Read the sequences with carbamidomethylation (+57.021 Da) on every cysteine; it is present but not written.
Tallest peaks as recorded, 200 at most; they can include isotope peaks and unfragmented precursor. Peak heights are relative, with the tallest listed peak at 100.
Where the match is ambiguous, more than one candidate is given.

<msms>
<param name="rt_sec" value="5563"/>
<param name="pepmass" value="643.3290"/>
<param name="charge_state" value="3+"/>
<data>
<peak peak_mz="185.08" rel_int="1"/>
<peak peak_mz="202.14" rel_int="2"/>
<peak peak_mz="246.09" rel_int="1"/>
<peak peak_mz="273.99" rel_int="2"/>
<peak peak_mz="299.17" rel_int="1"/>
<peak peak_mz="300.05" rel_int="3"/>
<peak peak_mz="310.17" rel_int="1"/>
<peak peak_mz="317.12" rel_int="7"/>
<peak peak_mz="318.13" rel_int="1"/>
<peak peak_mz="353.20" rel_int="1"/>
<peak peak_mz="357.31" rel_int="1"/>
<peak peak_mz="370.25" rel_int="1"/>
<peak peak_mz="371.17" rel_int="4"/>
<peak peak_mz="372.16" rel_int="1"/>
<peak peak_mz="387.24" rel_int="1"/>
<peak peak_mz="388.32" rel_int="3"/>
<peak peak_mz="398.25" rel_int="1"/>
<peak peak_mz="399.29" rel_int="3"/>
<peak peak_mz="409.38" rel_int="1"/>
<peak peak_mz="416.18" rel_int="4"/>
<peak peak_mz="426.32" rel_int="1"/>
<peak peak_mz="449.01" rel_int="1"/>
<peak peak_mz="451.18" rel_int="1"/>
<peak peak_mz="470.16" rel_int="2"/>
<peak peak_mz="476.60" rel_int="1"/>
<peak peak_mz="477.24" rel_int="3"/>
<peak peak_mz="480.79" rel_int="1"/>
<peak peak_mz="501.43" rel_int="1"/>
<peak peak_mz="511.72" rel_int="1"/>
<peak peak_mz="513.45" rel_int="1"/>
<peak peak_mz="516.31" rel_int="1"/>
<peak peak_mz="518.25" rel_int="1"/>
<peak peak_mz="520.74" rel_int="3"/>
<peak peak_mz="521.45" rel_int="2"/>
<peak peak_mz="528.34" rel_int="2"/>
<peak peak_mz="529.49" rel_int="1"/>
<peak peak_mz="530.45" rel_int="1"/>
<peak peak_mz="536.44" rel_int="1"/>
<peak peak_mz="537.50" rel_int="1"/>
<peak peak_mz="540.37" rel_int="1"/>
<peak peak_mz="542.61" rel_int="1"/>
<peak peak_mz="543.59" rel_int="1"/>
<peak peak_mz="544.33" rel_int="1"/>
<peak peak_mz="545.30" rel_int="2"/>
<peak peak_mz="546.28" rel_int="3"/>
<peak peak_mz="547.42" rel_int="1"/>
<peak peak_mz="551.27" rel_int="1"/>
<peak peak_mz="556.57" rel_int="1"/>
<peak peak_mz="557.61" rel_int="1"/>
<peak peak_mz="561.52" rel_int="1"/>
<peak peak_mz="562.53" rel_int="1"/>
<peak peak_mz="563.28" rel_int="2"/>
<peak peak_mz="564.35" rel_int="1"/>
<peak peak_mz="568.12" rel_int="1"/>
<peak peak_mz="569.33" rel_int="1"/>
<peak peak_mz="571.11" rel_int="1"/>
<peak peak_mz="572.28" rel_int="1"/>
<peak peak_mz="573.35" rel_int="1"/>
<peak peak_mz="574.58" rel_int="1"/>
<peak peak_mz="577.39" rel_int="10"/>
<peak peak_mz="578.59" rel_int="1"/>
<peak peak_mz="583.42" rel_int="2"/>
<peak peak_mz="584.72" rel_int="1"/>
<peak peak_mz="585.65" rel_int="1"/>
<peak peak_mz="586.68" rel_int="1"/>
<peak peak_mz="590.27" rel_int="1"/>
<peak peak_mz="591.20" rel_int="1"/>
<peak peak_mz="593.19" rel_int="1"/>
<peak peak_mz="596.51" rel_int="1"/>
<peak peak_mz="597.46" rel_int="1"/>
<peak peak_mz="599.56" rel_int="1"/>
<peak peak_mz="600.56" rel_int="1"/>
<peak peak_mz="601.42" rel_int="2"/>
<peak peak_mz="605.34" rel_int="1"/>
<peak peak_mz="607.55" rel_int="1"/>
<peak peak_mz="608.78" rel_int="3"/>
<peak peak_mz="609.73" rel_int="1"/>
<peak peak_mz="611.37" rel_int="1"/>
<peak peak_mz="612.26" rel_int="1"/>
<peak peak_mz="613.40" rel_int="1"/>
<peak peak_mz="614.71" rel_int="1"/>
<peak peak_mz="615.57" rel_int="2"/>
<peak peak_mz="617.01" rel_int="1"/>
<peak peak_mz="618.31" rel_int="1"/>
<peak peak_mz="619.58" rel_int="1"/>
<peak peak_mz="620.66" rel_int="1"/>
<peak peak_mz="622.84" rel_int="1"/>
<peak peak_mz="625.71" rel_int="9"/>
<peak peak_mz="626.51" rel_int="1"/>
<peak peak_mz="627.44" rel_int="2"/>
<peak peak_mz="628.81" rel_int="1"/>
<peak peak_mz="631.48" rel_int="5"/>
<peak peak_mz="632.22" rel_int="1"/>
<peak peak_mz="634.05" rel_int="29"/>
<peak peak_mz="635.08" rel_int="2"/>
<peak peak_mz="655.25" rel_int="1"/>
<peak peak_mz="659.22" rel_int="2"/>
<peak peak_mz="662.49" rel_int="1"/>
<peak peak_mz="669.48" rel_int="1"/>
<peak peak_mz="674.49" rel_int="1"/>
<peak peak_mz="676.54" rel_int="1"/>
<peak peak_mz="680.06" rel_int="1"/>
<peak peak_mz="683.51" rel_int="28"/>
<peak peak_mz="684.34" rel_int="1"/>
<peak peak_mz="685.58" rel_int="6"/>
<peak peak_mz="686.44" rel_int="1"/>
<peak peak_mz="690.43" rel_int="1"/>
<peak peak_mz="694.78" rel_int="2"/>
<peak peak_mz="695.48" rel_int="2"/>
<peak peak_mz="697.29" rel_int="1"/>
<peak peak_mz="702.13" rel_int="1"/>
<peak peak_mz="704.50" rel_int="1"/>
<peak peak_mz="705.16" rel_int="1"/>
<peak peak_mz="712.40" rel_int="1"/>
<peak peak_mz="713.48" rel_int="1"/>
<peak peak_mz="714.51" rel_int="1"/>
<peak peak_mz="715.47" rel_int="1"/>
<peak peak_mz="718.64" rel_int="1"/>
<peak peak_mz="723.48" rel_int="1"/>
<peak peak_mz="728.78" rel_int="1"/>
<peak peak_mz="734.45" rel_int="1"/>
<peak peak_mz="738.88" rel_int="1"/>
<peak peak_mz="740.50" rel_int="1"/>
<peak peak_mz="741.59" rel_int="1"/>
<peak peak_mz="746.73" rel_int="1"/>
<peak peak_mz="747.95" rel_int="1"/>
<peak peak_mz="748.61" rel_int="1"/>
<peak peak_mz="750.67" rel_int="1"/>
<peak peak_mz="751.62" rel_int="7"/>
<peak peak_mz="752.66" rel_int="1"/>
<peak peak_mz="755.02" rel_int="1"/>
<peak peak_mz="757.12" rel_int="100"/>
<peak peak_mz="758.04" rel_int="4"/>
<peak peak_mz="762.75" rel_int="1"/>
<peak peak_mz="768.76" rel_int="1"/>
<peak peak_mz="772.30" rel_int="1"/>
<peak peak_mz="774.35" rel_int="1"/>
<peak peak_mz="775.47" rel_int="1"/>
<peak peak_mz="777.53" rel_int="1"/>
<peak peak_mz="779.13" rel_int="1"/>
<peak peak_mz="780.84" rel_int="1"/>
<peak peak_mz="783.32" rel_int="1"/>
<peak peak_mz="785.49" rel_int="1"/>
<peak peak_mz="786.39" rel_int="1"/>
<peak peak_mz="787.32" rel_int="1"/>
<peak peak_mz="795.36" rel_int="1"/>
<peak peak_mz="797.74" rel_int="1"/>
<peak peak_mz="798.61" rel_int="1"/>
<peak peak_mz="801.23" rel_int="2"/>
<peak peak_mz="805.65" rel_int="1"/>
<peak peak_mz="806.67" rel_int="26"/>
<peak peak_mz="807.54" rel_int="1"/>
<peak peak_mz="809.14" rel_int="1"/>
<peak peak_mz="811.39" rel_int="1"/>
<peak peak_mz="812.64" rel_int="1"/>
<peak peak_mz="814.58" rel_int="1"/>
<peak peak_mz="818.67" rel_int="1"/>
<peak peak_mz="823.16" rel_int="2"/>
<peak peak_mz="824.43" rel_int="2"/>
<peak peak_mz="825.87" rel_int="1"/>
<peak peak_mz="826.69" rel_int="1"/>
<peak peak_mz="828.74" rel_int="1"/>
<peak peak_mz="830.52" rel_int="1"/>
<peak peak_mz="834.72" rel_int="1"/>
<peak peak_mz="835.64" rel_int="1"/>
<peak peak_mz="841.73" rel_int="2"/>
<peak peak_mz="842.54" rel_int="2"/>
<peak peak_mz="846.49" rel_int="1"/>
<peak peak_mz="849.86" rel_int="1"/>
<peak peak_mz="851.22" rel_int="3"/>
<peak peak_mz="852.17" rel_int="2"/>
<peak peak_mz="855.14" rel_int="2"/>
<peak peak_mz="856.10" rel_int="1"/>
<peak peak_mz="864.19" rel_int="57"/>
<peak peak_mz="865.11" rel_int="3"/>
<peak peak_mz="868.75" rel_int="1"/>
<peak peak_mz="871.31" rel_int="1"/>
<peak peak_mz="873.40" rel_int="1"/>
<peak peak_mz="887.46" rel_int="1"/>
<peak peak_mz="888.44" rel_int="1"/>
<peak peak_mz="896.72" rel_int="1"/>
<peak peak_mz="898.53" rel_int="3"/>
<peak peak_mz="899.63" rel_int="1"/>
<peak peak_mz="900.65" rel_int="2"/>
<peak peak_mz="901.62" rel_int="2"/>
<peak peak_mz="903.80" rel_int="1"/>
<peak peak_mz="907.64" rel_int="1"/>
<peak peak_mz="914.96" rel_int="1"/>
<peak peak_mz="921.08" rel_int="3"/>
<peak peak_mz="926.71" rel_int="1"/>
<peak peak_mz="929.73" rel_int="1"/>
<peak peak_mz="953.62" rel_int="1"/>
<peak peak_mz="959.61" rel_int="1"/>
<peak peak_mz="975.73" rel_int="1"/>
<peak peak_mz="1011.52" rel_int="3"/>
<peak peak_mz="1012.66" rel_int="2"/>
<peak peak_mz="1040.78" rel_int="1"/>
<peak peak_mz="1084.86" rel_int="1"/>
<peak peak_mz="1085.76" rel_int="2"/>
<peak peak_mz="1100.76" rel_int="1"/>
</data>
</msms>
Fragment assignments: 477.24 y9 2+, 520.74 y10 2+ +S, 577.39 y11 2+ +I, 634.05 y12 2+ +I, 683.51 y13 2+ +V, 757.12 y14 2+ +F, 806.67 y15 2+ +V, 864.19 y16 2+ +D, 921.08 y17 2+ +N, 317.12 b3 +SND, 416.18 b4 +V, 563.28 b5 +F, 625.71 y12-NH3 2+, 300.05 b3-NH3, 399.29 b4-NH3
Interpretation: SNDVFVIISGSGSTEHLR[+10.0083]
Posterior probability: 99%
Chemical formula: C76[13C]6H132N20[15N]4O29 | Monoisotopic mass: 1926.9675 Da | Intensity explained: 56% | Bond coverage: 9 of 17 | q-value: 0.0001 | Organism: Staphylococcus aureus | Residues whose order the peaks leave open: G10-R18

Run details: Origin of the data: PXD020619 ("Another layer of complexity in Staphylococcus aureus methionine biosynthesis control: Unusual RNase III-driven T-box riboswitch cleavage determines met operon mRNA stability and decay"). The origin of the sample is Staphylococcus aureus subsp. aureus str. Newman. Peptides were generated by digestion with trypsin. Ion dissociation was performed by CID. Fragment masses are of low resolution, good to about 0.5 m/z.